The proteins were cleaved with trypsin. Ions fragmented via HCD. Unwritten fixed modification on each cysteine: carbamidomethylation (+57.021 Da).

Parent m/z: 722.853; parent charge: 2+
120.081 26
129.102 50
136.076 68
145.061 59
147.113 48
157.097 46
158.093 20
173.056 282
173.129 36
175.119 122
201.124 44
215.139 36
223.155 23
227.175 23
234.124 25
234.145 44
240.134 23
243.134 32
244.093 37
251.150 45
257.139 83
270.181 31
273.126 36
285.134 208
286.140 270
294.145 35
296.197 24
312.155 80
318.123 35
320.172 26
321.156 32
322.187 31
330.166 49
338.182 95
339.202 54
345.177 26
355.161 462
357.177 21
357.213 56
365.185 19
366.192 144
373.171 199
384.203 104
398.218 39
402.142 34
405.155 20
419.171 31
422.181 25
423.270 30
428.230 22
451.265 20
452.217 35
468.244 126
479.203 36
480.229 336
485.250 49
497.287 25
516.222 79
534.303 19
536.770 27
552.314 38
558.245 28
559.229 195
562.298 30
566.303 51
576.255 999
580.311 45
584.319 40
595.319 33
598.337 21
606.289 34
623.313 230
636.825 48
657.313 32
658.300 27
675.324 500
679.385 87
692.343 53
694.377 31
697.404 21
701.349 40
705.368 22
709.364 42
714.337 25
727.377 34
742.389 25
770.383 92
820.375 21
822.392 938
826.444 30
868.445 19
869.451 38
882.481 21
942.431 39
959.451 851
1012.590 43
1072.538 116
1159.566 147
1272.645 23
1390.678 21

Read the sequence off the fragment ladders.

Since the precursor at m/z 722.853 has charge 2+, its neutral mass is 1443.691 Da.

Here is the y series, read from the C-terminus and starting from water plus a proton (19.018):
y1 175.119: +156.101 = R
y3 422.181: +247.062 = a gap consistent with C(+57.02) + S
y4 479.203: +57.022 = G
y5 576.255: +97.052 = P
y6 675.324: +99.069 = V
y7 822.392: +147.068 = F
y8 959.451: +137.059 = H
y9 1072.538: +113.087 = L/I
y10 1159.566: +87.028 = S
y11 1272.645: +113.079 = L/I
Final y -> MH+: 172.05 = a gap consistent with D + G

b-ion series, N-terminus onward, starting at 1.007 (a proton):
b(n) 173.056: +172.049 = a gap consistent with D + G
b(n) 286.140: +113.084 = L/I
b(n) 373.171: +87.031 = S
b(n) 623.313: +250.142 = a gap consistent with H + L/I
b(n) 770.383: +147.070 = F
b(n) 869.451: +99.068 = V

The steps fix (172.049 Da)LSLHFVPG(247.062 Da)R, where a mass stands for residues that they leave open. Mass does not tell L from I, so L stands for either.

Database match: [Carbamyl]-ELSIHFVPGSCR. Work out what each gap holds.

172.049 Da is [Carbamyl]-E, whose residues add up to 172.048.
247.062 Da is SC[Carbamidomethyl], whose residues add up to 247.063.
Its calculated mass is 1443.693 Da, and the precursor gives 1443.691.

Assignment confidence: very strong
Peak assignments:
576.255 → y5
822.392 → y7
959.451 → y8
675.324 → y6
355.161 → b3-H2O
480.229 → y8++
173.056 → b1
286.140 → b2
623.313 → b5
285.134 → HF internal
373.171 → b3
559.229 → y5-NH3
1159.566 → y10
468.244 → b4-H2O
175.119 → y1
1072.538 → y9
384.203 → HFV internal
338.182 → SIH internal
770.383 → b6
257.139 → HF-CO internal
145.061 → a1
485.250 → SIHF internal
636.825 → y11++
251.150 → IH internal
201.124 → LS internal
942.431 → y8-NH3
398.218 → IHF internal
869.451 → b7
479.203 → y4
173.129 → LS-CO internal
318.123 → y2-NH3
402.142 → PGSC internal
595.319 → a5
657.313 → y6-H2O
558.245 → y5-H2O
658.300 → y6-NH3
536.770 → y9++
320.172 → SIH-H2O internal
345.177 → a3
120.081 → imm F
742.389 → a6
422.181 → y3
497.287 → IHFV internal
714.337 → precursor-NH3++
223.155 → IH-CO internal
1272.645 → y11
451.265 → LSIH internal
405.155 → y3-NH3
158.093 → y1-NH3